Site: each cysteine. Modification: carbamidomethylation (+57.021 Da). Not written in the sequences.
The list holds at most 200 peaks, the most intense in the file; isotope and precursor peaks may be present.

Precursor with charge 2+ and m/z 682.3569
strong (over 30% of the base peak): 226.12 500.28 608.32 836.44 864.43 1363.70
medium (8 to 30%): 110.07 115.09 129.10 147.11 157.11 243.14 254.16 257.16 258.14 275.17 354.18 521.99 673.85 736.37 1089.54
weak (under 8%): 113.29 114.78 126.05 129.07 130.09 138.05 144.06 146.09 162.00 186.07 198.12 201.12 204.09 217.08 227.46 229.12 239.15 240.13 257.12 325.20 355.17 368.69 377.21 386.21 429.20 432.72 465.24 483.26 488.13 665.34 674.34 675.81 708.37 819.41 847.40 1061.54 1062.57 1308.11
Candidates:
* RPAPADGAQPQQK 99%
Chemical formula: C57H94N20O19 | Calculated monoisotopic mass: 1362.7004 Da | Cleavages seen: 8 of 12 | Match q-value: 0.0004 | Source protein: SFRICE_038358 (SFRICE_038358, A0A2H1WMC8) | Protein's organism: Spodoptera frugiperda | Residues the ladder does not order: R1-P2, P4-D6, P10-Q11
Peaks accounted for: int. GA = 129.07; y1-H2O = 129.10; y1-NH3 = 130.09; y1 = 147.11; int. QP-CO = 198.12; int. QP = 226.12; int. APA = 240.13; b2 = 254.16; int. QQ = 257.12; y2-H2O = 257.16; y2-NH3 = 258.14; y2 = 275.17; b3 = 325.20; int. QPQ = 354.18; b8^2+ = 368.69; b9^2+ = 432.72; y4-NH3 = 483.26; y4 = 500.28; b6 = 608.32; b7 = 665.34; precursor-NH3^2+ = 673.85; b8 = 736.37; a9 = 836.44; b9-NH3 = 847.40; b9 = 864.43; b11 = 1089.54; precursor = 1363.70

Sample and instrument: The study covers Spodoptera frugiperda and Trichoplusia ni. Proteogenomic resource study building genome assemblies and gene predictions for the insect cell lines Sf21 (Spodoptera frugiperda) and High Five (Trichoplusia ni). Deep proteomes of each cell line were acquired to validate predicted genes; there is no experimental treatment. Sample details: strain: Sf21; material: cells; extract: tryptic peptides, high pH reversed-phase prefractionated; method: MaxQuant Andromeda peak list, HCD FTMS. The protease here was trypsin. Peaks come from MaxQuant's processed lists, in which most multiply charged fragments are given as 1+.